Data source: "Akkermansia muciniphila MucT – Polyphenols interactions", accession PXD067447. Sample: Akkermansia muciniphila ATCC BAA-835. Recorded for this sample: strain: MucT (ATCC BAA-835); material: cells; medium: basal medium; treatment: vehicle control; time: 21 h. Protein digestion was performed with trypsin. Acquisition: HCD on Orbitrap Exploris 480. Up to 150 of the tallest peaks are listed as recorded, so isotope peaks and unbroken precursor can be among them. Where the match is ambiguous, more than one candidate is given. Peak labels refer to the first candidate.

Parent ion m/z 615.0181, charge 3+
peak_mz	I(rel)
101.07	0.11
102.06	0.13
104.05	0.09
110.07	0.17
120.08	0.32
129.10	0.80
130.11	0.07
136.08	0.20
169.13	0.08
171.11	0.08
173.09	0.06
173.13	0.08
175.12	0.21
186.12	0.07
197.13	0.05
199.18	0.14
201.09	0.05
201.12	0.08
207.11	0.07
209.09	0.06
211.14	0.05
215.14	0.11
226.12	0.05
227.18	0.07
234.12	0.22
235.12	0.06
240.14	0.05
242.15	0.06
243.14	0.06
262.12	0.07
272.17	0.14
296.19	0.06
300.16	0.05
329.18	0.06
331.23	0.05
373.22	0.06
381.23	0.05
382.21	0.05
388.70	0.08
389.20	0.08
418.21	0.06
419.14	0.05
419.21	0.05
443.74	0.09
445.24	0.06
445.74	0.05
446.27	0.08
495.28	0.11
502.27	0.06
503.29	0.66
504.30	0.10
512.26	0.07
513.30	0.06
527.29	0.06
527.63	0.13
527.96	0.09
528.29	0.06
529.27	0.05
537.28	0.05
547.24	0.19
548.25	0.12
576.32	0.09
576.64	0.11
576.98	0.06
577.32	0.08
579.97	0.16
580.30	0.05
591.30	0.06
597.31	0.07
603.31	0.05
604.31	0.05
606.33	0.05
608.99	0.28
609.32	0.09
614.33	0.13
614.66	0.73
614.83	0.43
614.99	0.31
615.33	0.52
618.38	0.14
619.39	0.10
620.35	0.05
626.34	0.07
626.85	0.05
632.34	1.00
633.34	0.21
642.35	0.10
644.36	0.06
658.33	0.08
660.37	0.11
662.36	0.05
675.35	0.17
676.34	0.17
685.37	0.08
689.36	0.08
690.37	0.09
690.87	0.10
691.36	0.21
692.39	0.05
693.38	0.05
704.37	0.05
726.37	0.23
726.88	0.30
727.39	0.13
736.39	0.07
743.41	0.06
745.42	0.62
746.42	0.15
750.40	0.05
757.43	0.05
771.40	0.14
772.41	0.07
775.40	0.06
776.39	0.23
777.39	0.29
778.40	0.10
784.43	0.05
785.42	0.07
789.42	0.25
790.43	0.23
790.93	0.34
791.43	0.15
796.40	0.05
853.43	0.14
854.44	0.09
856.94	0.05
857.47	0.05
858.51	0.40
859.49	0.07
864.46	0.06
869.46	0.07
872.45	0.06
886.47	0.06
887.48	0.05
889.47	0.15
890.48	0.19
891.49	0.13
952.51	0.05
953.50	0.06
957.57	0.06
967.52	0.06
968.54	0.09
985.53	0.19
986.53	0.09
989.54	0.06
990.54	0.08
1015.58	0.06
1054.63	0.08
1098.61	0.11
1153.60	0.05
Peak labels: 175.12 is y1, 446.27 is y4, 503.29 is y5, 632.34 is y6, 745.42 is y7, 373.22 is y7++, 858.51 is y8, 957.57 is y9, 1054.63 is y10, 201.12 is b2, 513.30 is b5, 660.37 is b6, 789.42 is b7, 886.47 is b8, 985.53 is b9, 1098.61 is b10, 692.39 is y13-H2O++, 296.19 is b3-H2O, 642.35 is b6-H2O, 771.40 is b7-H2O, 967.52 is b9-H2O, 173.13 is a2, 300.16 is internal IEG, 329.18 is internal SIQ, 101.07 is imm(Q), 102.06 is imm(E), 120.08 is imm(F), 504.30 is y5 isotope, 633.34 is y6 isotope, 746.42 is y7 isotope, 772.41 is b7-H2O isotope, 790.43 is b7 isotope, 791.43 is b7 2nd isotope, 887.48 is b8 isotope, 986.53 is b9 isotope
ID: LSIQAFEPVLIEGSAIR (very strong)
Molecular formula: C84H139N21O25 | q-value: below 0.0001 | Protein: DNA-directed RNA polymerase subunit beta' (rpoC, B2UQY1) | Protein positions: 436-452 | Species: Akkermansia muciniphila
Likely also present: NFKAEVYVLTKEEGGR [z=3] - 262.12 is b2, 418.21 is y4, 675.35 is y6, 689.36 is b6, 776.39 is y7, 889.47 is y8